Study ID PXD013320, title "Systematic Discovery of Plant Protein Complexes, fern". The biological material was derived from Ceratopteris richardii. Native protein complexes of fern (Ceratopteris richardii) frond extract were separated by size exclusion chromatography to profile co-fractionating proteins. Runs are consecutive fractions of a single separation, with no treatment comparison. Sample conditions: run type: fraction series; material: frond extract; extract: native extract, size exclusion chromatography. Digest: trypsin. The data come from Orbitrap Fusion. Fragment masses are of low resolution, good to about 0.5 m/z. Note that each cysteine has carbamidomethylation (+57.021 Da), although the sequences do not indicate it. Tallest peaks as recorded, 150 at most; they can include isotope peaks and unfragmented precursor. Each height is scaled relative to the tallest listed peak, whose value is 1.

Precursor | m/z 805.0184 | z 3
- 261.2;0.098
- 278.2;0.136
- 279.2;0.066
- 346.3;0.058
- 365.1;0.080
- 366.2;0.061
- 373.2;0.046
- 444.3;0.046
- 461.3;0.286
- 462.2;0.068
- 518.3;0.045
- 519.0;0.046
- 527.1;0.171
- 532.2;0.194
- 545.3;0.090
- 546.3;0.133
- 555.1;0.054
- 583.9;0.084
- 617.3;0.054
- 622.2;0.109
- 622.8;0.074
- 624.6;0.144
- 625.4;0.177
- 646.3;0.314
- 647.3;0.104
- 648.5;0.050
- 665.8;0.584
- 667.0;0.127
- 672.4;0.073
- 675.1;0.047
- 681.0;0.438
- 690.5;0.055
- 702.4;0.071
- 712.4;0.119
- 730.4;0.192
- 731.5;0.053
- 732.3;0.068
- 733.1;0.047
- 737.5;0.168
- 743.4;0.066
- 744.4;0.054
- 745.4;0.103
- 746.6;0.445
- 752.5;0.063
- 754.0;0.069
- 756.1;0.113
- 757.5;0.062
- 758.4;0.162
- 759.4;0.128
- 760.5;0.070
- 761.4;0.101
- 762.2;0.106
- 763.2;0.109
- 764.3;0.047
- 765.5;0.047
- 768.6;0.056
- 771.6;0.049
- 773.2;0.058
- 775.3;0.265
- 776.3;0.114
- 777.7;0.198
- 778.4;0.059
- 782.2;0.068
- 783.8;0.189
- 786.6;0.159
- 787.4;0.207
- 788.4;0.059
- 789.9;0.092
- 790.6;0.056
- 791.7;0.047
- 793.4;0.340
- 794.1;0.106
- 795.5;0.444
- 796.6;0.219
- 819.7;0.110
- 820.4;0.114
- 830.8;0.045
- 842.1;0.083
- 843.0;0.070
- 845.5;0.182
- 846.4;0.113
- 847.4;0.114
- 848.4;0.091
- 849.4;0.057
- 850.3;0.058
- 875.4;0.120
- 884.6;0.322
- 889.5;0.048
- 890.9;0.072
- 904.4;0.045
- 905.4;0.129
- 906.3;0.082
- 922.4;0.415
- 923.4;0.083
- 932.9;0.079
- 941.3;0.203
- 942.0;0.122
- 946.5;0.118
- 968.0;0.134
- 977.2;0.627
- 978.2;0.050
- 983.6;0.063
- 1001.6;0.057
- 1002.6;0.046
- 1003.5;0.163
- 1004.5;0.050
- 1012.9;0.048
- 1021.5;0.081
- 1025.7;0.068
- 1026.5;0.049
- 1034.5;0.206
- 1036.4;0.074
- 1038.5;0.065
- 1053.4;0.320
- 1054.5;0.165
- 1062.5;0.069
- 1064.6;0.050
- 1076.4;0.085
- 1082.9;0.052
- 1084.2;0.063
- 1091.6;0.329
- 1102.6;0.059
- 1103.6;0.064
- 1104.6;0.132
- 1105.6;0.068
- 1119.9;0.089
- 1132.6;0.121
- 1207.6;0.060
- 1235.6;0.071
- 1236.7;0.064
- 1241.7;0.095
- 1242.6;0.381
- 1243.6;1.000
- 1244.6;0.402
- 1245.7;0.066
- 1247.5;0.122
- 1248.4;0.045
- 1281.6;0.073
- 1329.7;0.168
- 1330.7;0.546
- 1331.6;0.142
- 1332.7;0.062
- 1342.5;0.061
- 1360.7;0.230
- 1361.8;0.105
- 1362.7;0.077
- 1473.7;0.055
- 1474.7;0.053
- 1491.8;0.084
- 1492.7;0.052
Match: ESRPFISEGEDLMM[Oxidation]ENADNGR, probability 98%
PTMs: oxidation on M14
Stretches of unproven order: E1-R3, P4-F5, S7-E8
Ions assigned: 346.3: y3; 461.3: y4; 532.2: y5; 646.3: y6; 775.3: y7; 922.4: y8; 1053.4: y9; 583.9: y10++; 1281.6: y11; 373.2: b3; 617.3: b5; 730.4: b6; 946.5: b8; 1003.5: b9; 1132.6: b10; 1247.5: b11; 624.6: b11++; 1360.7: b12; 681.0: b12++; 1491.8: b13; 746.6: b13++; 884.6: b15++; 941.3: b16++; 977.2: b17++; 1034.5: b18++; 1091.6: b19++; 1119.9: b20++; 758.4: y7-NH3; 904.4: y8-H2O; 905.4: y8-NH3; 1036.4: y9-NH3; 789.9: y14-H2O++; 712.4: b6-H2O; 1473.7: b13-H2O; 737.5: b13-H2O++; 875.4: b15-H2O++; 968.0: b17-H2O++; 462.2: y4 isotope; 647.3: y6 isotope; 731.5: b6 isotope; 776.3: y7 isotope; 906.3: y8-NH3 isotope; 923.4: y8 isotope; 1004.5: b9 isotope; 1054.5: y9 isotope; 1248.4: b11 isotope; 1361.8: b12 isotope; 1492.7: b13 isotope